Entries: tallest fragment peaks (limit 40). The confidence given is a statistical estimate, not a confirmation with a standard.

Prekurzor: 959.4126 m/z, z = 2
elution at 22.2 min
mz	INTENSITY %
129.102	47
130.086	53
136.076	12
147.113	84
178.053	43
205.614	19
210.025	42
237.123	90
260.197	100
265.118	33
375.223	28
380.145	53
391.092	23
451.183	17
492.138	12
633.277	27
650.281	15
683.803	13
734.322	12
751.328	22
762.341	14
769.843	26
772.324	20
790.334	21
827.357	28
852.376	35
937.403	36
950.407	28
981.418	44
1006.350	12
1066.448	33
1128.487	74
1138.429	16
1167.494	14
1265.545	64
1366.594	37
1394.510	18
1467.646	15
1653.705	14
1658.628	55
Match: TYDATTHFETTC[Carbamidomethyl]DDIK [99%]
Molecular formula: C81H120N20O32S | Monoisotopic mass: 1916.8098 Da | Matched intensity: 89% | Protein: Rab GDP dissociation inhibitor beta (GDI2, P50395) | Residues whose order the peaks leave open: T1-Y2, C12-D13
Matched peaks: 129.102 -> y1-H2O+; 130.086 -> y1-NH3+; 136.076 -> immonium Y; 147.113 -> y1+; 237.123 -> a2+; 260.197 -> y2+; 265.118 -> b2+; 375.223 -> y3+; 380.145 -> b3+; 391.092 -> int(C[Carbamidomethyl]DD); 451.183 -> b4+; 492.138 -> int(TC[Carbamidomethyl]DD); 633.277 -> y10++; 650.281 -> y5+; 683.803 -> y11++; 734.322 -> y12++; 751.328 -> y6+; 762.341 -> a7+; 769.843 -> y13++; 772.324 -> b7-H2O+; 790.334 -> b7+; 827.357 -> y14++; 852.376 -> y7+; 937.403 -> b8+; 950.407 -> precursor-H2O++; 981.418 -> y8+; 1066.448 -> b9+; 1128.487 -> y9+; 1167.494 -> b10+; 1265.545 -> y10+; 1366.594 -> y11+; 1467.646 -> y12+; 1653.705 -> y14+; 1658.628 -> b14+

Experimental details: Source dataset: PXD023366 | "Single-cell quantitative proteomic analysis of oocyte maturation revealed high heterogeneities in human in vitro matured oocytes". The sample was prepared from Homo sapiens. Single oocytes lysed in RapiGest, reduced with DTT, alkylated with iodoacetamide, digested with trypsin, desalted on StageTips; label-free LC-MS/MS on a Q Exactive HF. Experimental condition: material: oocyte (single cell); time: metaphase II; treatment: in vitro maturation. Proteins were subjected to digestion with trypsin. The spectra come from Q Exactive HF, and fragmentation was by HCD.